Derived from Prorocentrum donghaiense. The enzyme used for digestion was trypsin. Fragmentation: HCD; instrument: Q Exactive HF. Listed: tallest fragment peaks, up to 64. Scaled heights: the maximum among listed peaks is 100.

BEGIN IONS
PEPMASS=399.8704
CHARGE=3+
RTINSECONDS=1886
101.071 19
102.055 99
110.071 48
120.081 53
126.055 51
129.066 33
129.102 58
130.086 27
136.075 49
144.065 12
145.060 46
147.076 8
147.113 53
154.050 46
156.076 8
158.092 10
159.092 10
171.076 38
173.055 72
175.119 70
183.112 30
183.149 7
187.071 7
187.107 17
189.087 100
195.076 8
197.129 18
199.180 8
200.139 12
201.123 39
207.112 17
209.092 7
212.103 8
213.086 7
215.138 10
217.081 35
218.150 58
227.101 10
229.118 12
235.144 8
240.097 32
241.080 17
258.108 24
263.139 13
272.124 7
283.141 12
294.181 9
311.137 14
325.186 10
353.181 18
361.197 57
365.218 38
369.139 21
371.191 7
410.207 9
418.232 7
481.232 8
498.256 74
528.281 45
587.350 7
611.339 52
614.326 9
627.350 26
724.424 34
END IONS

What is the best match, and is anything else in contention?
1. SEEQLLHWR	99%

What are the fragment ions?
immonium Q	101.07
immonium E	102.06
immonium H	110.07
y1-NH3	158.09
immonium W	159.09
y1	175.12
a2	189.09
b2	217.08
int EQL-H2O	353.18
y2	361.20
int EQL	371.19
b7-H2O 2+	410.21
y6-NH3 2+	418.23
y3-NH3	481.23
y3	498.26
y4	611.34
y5	724.42

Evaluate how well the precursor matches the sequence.
Calculated m/z 399.8719 implies an error of -3.7 ppm.